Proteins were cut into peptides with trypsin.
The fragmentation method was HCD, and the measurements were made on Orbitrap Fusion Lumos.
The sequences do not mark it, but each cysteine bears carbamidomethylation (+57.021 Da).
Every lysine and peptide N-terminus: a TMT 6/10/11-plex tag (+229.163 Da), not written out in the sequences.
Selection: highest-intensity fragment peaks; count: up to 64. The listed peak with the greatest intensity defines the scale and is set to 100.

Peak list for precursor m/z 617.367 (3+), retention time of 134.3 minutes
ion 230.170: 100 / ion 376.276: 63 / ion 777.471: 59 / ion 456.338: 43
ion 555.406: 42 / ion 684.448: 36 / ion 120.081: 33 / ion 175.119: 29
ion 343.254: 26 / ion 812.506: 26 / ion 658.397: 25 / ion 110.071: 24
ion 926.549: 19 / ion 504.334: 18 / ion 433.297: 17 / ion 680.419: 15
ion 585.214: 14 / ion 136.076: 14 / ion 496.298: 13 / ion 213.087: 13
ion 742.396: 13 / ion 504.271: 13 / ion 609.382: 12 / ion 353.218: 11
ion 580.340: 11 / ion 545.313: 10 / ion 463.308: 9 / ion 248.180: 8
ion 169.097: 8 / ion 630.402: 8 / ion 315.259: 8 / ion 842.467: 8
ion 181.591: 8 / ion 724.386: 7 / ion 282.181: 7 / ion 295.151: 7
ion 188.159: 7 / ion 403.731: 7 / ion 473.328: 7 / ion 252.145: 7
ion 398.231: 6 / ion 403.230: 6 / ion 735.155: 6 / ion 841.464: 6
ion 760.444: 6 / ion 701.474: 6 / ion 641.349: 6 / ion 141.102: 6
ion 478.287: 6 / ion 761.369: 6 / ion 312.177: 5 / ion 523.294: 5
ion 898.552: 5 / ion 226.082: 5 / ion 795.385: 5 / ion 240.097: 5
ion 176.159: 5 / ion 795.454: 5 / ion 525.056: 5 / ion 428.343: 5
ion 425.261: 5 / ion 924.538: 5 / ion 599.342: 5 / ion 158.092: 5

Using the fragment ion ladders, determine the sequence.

For the precursor at m/z 617.367 in charge state 3+, the neutral mass is 1849.079 Da.

y fragments, read from the C-terminus, starting with one water and one proton (19.018):
y1 175.119: +156.101 = R
y2 312.177: +137.058 = H
y3 425.261: +113.084 = L/I
y4 496.298: +71.037 = A
y5 609.382: +113.084 = L/I
y6 680.419: +71.037 = A
y7 777.471: +97.052 = P
y8 924.538: +147.067 = F
From the last y ion up to MH+: 925.55 = an unassigned stretch

b series from the N-terminal end, starting value H+ (1.007):
b1 343.254: +342.247 = L/I with the terminal +229.16
b2 456.338: +113.084 = L/I
b3 555.406: +99.068 = V
b4 684.448: +129.042 = E
b5 812.506: +128.058 = Q
b6 926.549: +114.043 = N

Match = LLVEQNFPAIAIHR, mass (calc.) = 1849.078 Da. Caveat: nothing in these steps tells L from I.

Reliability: 99%
Peak assignments:
mz,ion
230.170,intact tag
777.471,y7
456.338,b2
555.406,b3
684.448,b4
120.081,immonium F
175.119,y1
343.254,b1
812.506,b5
110.071,immonium H
926.549,b6
680.419,y6
496.298,y4
609.382,y5
353.218,internal PAIA
169.097,internal PA
315.259,a1
282.181,internal PAI
295.151,y2-17
760.444,y7-17
141.102,internal PA-28
478.287,y4-18
312.177,y2
898.552,a6
428.343,a2
425.261,y3
924.538,y8
158.092,y1-17